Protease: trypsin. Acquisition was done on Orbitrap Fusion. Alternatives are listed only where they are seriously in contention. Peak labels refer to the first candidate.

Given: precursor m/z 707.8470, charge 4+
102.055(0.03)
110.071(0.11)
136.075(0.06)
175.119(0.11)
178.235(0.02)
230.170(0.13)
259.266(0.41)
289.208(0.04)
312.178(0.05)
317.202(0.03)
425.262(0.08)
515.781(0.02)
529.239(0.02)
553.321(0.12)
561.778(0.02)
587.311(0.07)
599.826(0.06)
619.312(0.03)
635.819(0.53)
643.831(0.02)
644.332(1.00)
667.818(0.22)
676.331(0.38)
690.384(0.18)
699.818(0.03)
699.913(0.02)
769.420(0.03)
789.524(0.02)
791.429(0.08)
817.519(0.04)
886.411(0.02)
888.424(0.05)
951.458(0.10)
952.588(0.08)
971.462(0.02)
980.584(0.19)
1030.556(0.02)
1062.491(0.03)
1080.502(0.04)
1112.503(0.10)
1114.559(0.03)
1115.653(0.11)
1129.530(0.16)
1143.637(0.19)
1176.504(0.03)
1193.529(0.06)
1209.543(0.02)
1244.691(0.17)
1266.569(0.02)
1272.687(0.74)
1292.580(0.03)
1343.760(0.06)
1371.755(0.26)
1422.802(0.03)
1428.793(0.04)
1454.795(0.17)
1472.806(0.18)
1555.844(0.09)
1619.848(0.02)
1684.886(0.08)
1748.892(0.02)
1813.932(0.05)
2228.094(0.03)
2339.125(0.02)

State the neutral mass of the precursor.
2827.359 Da, found by subtracting 1.00728 from the m/z and multiplying the difference by 4.

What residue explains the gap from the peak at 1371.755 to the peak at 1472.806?
It works out to 101.051, which fits threonine (T) (residue mass 101.048).

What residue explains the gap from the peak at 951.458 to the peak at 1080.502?
The two peaks differ by 129.044; this matches glutamate (E), residue mass 129.043.

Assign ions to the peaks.
y1 +R	175.12
y2 +H	312.18
y3 +L	425.26
y4 +Q	553.32
y5 +H	690.38
y6 +T	791.43
y7 +C(cam)	951.46
y8 +E	1080.50
y9 +E	1209.54
b3 +(tmt)-EK(tmt)T	817.52
b4 +Y	980.58
b5 +Y	1143.64
b6 +E	1272.69
b7 +V	1371.76
b8 +T	1472.81
b9 +M(ox)	1619.85
b10 +E	1748.89
y8-H2O	1062.49
y10-CH4SO	1292.58
b8-H2O	1454.80
b9-CH4SO	1555.84
b10-CH4SO	1684.89
b11-CH4SO	1813.93
b14-H2O++	1129.53
a3	789.52
a4	952.59
a5	1115.65
a6	1244.69
a7	1343.76
E immonium	102.06
H immonium	110.07
Y immonium	136.08
whole tag	230.17

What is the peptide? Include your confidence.
(tmt)-EK(tmt)TYYEVTM(ox)EEC(cam)THQLHR
Probability correct: 99%
Other candidates: none found